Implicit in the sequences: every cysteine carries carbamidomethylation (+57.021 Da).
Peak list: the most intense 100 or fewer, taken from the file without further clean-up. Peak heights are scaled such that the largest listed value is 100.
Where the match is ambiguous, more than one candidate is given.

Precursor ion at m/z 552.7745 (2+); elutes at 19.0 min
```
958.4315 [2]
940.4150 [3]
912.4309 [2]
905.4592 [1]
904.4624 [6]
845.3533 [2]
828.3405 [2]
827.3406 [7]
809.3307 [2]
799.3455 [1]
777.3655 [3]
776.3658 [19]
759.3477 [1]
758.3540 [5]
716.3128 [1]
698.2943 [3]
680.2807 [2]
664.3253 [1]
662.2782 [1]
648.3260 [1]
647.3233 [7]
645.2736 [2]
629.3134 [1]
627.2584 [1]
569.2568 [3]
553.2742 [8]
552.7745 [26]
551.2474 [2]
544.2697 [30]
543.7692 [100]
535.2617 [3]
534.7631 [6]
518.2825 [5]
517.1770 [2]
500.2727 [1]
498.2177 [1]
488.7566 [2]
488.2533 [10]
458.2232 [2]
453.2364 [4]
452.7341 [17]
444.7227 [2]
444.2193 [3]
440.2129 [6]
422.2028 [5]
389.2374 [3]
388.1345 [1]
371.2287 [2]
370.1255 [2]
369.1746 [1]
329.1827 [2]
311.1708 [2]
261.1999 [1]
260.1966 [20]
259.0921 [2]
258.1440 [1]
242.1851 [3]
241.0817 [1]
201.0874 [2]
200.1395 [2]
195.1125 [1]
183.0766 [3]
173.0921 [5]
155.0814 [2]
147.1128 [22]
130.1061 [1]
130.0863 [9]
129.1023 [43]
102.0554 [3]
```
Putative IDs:
  EAKEEEELK	99%
Modified residues: none
Calculated mass: 1103.5346 Da
Matched intensity: 93%
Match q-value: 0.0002
Species: Toxoplasma gondii
Measured neutral mass: 1103.534 Da
Order taken from the database: none
Fragment ions: 102.06 a1, 129.10 y1-H2O, 130.09 y1-NH3, 130.11 y1-H2O 13C, 147.11 y1, 173.09 a2, 183.08 b2-H2O, 200.14 AK internal, 201.09 b2, 241.08 EE-H2O internal, 242.19 y2-H2O, 258.14 KE internal, 259.09 EE internal, 260.20 y2, 261.20 y2 13C, 311.17 b3-H2O, 329.18 b3, 370.13 EEE-H2O internal, 371.23 y3-H2O, 388.13 EEE internal, 389.24 y3, 440.21 b4-H2O, 444.22 y7-NH3 2+, 444.72 y7-NH3 2+ 13C, 452.73 y7 2+, 453.24 y7 2+ 13C, 458.22 b4, 488.25 y8 2+, 488.76 y8 2+ 13C, 500.27 y4-H2O, 517.18 EEEE internal, 518.28 y4, 543.77 p-H2O 2+, 544.27 p-H2O 2+ 13C, 552.77 p 2+, 553.27 p 2+ 13C, 569.26 b5-H2O, 629.31 y5-H2O, 647.32 y5, 648.33 y5 13C, 698.29 b6-H2O, 716.31 b6, 758.35 y6-H2O, 759.35 y6-NH3, 776.37 y6, 777.37 y6 13C, 827.34 b7-H2O, 828.34 b7-H2O 13C, 845.35 b7, 904.46 y7, 905.46 y7 13C, 940.42 b8-H2O, 958.43 b8

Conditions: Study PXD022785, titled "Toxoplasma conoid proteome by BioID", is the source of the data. Species of origin: Toxoplasma gondii RH. Enzyme used for proteolysis: trypsin. Which instrument? Q Exactive.